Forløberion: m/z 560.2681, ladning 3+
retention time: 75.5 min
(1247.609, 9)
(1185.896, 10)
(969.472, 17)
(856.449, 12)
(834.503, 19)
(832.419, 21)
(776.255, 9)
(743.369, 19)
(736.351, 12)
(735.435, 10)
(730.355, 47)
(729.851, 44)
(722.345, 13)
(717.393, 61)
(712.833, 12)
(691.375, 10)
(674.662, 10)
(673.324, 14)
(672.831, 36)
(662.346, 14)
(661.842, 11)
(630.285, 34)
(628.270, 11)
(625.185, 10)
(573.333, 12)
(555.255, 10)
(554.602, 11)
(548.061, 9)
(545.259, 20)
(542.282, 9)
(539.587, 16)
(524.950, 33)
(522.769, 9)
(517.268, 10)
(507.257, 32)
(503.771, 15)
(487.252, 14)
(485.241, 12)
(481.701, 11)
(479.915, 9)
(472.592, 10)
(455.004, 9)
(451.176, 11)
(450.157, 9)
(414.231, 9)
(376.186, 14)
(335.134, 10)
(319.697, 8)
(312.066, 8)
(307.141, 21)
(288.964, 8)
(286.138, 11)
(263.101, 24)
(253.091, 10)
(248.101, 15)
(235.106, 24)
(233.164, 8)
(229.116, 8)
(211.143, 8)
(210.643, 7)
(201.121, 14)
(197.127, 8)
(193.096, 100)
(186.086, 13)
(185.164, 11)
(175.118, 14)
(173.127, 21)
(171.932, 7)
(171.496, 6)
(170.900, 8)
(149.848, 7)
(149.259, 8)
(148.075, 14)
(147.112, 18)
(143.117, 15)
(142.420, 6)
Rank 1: (cam)-YNDFLHDPLSLC(cam)K, favoured, 80%
Fragment assignments:
a1	193.096
y6	717.393
y12++ isotope	730.355
y12++	729.851
y11++	672.831
b10++	630.285
y4	507.257
y2	307.141
y7	832.419
y1	147.112
y8	969.472
internal-DFL	376.186
y8++	485.241
b7++	481.701
b2	335.134
b3	450.157

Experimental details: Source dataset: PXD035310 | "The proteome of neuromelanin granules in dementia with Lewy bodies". The origin of the sample is Homo sapiens. Protease used: trypsin. Spectra were recorded on Orbitrap Fusion Lumos using HCD fragmentation.